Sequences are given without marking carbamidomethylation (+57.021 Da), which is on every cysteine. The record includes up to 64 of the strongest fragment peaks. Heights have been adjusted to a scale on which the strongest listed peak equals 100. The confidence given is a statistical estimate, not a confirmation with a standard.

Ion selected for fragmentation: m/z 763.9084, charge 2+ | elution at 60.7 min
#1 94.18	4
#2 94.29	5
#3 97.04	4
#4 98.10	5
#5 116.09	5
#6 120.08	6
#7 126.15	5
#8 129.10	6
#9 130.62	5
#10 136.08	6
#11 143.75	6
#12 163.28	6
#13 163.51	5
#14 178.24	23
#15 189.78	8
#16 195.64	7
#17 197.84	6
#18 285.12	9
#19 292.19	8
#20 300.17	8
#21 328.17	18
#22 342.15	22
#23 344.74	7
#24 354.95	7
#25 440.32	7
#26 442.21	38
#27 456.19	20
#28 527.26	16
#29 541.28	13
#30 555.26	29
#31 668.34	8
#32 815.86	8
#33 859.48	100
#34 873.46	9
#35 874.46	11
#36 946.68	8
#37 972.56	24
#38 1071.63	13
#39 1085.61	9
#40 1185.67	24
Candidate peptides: {"KIKGGDLM[+15.9949]M[+15.9949]FIGGK": "low"}
Peak labels: immonium F = 120.08 | y1-H2O = 129.10 | y6 = 668.34 | b8 = 859.48

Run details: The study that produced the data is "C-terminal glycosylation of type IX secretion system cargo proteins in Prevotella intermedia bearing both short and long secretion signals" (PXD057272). Organism(s): Prevotella intermedia ATCC 25611 = DSM 20706. Conditions of this sample: strain: ATCC 25611; medium: brain-heart infusion and tryptic soy broth with hemin, vitamin K and cysteine; time: 24 h growth. Proteolytic enzyme: trypsin. MS instrument: Orbitrap Fusion Lumos.